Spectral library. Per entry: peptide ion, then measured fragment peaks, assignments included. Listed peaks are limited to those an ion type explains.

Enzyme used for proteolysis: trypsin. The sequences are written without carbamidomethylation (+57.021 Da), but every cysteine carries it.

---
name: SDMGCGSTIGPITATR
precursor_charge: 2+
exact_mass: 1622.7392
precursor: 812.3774
mz_array: [104.053,133.043,175.119,448.251,658.387,715.408,828.492,929.539,1016.570,1073.592,1233.621,1290.642]
intensity_array: [0.123,0.077,0.130,0.148,0.295,1.000,0.319,0.282,0.155,0.580,0.115,0.123]
annotation: ["imm(M)","imm(C(cam))","y1","y4","y6","y7","y8","y9","y10","y11","y12","y13"]
Posterior probability: 99%

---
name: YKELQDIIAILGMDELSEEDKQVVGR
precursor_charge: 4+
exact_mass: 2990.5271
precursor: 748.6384
mz_array: [136.075,157.133,175.118,185.128,201.123,232.139,245.076,331.208,558.334,573.789,686.426,694.850,752.366,752.868,753.374,777.376,817.885,846.396,890.461,902.940,930.494,994.994,1003.549,1059.536,1074.580,1146.574,1187.669,1259.657]
intensity_array: [0.269,0.106,0.133,0.099,0.135,0.106,0.095,0.112,0.097,0.097,0.126,0.134,0.182,0.202,0.221,0.112,0.182,1.000,0.281,0.374,0.114,0.099,0.116,0.099,0.338,0.324,0.165,0.103]
annotation: ["imm(Y)","int IA-CO","y1","int IA","int LS","y2","int DE","y3","y5","y10++","y6","y12++","y13++","y13++ iso1","y13++ iso2","b6","y14++","y15++","b7","y16++","y8","y18++","b8","y9","b9","y10","b10","y11"]
Posterior probability: 99%